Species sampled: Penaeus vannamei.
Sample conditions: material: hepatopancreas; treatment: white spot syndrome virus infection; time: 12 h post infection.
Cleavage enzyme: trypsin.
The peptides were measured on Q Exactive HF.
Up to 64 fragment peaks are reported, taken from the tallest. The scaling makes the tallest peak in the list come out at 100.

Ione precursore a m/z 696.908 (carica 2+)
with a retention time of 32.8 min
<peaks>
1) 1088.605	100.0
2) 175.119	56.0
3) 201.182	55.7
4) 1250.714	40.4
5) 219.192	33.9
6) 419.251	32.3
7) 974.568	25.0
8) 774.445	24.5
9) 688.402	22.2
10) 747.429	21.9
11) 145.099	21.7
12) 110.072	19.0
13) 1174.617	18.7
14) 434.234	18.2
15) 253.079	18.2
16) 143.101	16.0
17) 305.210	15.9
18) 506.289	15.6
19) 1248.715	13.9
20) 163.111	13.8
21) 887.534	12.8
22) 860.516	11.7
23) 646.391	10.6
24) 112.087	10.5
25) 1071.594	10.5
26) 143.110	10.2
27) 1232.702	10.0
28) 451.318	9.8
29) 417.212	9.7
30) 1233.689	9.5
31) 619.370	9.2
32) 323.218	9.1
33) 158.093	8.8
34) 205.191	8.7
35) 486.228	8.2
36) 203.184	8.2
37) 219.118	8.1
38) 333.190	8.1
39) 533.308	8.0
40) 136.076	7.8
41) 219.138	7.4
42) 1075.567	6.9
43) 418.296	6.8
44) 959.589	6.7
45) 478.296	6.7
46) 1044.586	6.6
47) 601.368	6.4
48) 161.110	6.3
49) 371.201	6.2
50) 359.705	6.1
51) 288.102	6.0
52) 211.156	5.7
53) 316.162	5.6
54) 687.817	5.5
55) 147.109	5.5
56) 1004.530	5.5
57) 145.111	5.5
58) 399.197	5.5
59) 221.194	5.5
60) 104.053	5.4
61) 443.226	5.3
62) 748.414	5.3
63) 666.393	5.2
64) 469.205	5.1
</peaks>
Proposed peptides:
1) [iTRAQ8plex]-NSIQLVTGTR, high, 99%
Monoisotopic mass: 1391.8039 Da | Neutral mass: 1391.801 Da | Order not fixed by the main ion series: G8-T9
Peak annotations: 112.09 (imm R-NH3), 158.09 (y1-NH3), 175.12 (y1), 316.16 (y3-NH3), 333.19 (y3), 417.21 (y4-NH3), 419.25 (b1), 434.23 (y4), 478.30 (a2), 506.29 (b2), 533.31 (y5), 601.37 (b3-H2O), 619.37 (b3), 646.39 (y6), 688.40 (p-NH3²⁺), 747.43 (b4), 774.45 (y7), 860.52 (b5), 887.53 (y8), 959.59 (b6), 974.57 (y9)